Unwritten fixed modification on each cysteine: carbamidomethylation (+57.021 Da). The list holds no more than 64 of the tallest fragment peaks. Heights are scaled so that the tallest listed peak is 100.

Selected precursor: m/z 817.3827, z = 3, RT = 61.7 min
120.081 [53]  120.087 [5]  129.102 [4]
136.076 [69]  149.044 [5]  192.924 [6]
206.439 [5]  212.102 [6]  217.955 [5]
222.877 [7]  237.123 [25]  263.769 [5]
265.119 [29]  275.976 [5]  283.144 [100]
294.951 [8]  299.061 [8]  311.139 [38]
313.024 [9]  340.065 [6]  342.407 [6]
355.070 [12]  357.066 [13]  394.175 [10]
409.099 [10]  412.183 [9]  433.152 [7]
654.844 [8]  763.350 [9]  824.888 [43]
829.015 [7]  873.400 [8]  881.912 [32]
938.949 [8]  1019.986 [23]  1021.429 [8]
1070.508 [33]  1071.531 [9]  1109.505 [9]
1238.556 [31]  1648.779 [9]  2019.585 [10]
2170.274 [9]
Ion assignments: y6+ 763.35; y9+ 1109.51; y10+ 1238.56; y14+ 1648.78; y14++ 824.89; y15++ 881.91; y17++ 1019.99; y18++ 1070.51; b2+ 311.14; b3+ 412.18; y1-H2O+ 129.10; y15-NH3++ 873.40; b3-H2O+ 394.18; a2+ 283.14; int NP 212.10; int YT-CO 237.12; int YT 265.12; immonium F 120.08; immonium Y 136.08
Candidate sequences: {"FYTYINPAEIEAQFDEDEKK": "fairly confident, 90%"}
Modifications: none
Molecular formula: C112H160N24O38
Intensity explained: 75%
Bond coverage: 7 of 19
Protein match: Solute carrier family 15 member 1 (SLC15A1, P46059)
Location: 669-688
Residues the ladder does not order: F1-Y2, Y4-I5, P7-I10, A12-F14, D15-K20

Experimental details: Species: Homo sapiens. Digestion was done with trypsin. Dissociation method: HCD.